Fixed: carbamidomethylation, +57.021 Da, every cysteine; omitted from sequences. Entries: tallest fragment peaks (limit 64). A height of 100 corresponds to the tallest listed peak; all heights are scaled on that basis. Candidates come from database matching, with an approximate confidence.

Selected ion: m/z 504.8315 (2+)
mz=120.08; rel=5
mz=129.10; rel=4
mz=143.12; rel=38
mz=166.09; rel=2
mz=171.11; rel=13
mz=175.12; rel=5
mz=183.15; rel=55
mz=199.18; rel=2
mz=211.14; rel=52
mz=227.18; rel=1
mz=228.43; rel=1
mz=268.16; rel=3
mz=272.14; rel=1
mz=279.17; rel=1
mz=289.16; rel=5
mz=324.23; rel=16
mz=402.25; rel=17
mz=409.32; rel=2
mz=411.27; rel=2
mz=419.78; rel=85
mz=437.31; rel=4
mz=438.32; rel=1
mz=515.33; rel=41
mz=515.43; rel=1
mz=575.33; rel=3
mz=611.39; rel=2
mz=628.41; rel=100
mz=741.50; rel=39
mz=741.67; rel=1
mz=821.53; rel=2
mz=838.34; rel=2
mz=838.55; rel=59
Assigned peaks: y5 628.41, y7^2 419.78, y7 838.55, int. PL-CO 183.15, int. PL 211.14, y4 515.33, y6 741.50, a2 143.12, y3 402.25, int. PLL 324.23, b2 171.11, y2 289.16, y1 175.12, int. PLLL 437.31, b3 268.16, y5-NH3 611.39, y7-NH3 821.53, y7-NH3^2 411.27, int. LL-CO 199.18, int. LL 227.18, y2-NH3 272.14
Proposed sequence: AVPLLLLNR [confident]
Formula: C47H85N13O11
Precursor neutral mass: 1007.648 Da
Termini: one end was not made by the enzyme

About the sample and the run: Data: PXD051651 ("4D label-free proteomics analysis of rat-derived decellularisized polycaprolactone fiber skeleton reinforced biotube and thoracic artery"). Organism of origin: Rattus norvegicus. Sample conditions: material: decellularized polycaprolactone fiber reinforced biotube. Proteins were digested with trypsin. Spectra were acquired by HCD fragmentation; the instrument was Orbitrap Fusion.